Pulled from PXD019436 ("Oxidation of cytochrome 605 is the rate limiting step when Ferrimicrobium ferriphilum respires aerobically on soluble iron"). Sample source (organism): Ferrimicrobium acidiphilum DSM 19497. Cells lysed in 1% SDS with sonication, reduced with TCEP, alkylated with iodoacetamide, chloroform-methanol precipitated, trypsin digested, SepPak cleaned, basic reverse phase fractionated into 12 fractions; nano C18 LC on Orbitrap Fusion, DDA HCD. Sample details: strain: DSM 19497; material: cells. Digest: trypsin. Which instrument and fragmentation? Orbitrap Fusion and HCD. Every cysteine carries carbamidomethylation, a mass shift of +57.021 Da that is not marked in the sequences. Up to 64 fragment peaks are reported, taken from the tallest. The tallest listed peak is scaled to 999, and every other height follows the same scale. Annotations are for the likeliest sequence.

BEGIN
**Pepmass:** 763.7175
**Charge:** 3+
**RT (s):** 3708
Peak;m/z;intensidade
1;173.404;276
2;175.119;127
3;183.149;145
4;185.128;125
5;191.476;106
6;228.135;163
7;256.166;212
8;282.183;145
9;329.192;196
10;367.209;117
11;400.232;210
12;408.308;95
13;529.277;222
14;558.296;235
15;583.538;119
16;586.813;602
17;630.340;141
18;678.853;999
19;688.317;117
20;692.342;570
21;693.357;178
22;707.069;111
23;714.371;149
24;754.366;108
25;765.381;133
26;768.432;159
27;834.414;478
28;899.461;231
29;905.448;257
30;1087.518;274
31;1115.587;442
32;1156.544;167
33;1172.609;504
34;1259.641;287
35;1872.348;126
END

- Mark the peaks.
  175.119,y1
185.128,b2
228.135,AVG internal
256.166,b3
282.183,PLA internal
329.192,y3
400.232,y4
529.277,y5
558.296,y11^2
692.342,y6
768.432,b9
834.414,y8
899.461,b10
905.448,y9
1087.518,b12
1115.587,y11
1156.544,b13-18
1259.641,y13

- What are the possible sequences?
  1) AIAVGADAVMMGSPLAAAYEAPGR [0.99]

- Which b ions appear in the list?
  b2, b3, b9, b10 and b12.

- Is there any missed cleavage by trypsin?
  No, none.

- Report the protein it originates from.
  Putative oxidoreductase (FEAC_05060, A0A0D8FWX2), residues 273 to 296.

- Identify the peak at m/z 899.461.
  m/z 899.461: b10, the first 10 residues (AIAVGADAVM), charge 1+.